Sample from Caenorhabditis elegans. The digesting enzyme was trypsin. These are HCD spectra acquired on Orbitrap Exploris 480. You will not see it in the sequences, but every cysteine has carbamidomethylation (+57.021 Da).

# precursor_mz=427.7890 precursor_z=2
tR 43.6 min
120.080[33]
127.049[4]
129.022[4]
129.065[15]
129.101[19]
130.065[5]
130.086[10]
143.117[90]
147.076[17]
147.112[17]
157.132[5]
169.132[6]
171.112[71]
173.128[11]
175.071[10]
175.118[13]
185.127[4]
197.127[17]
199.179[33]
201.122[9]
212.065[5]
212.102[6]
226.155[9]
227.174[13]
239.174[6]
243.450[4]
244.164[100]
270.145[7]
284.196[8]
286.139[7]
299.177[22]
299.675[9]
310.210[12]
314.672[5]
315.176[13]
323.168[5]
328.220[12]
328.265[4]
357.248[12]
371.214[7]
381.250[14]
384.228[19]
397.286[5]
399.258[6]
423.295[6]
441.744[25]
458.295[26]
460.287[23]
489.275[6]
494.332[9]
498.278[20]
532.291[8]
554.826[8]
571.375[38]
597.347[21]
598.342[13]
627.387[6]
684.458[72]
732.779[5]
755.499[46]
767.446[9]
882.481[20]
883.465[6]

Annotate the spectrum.
129.10 is y(1)-H2O | 130.09 is y(1)-NH3 | 143.12 is a(2) | 147.11 is y(1) | 157.13 is internal AL-CO | 171.11 is b(2) | 185.13 is internal AL | 199.18 is internal LL-CO | 226.16 is y(2)-H2O | 227.17 is internal LL | 244.16 is y(2) | 284.20 is b(3) | 310.21 is internal LLT-H2O | 328.22 is internal LLT | 357.25 is y(3) | 399.26 is internal ALLT | 458.30 is y(4) | 571.38 is y(5) | 684.46 is y(6) | 755.50 is y(7)

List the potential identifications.
VALLTLPK (confidence 99%)

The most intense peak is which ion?
The ion y(2) accounts for m/z 244.164: the last 2 residues (PK), charge 1+.

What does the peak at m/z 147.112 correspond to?
mz=147.112; ion=y(1); description=the last residue (K), charge 1+

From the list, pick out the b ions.
b2 and b3.

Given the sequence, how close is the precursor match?
-0.3 ppm, based on a calculated m/z of 427.7891.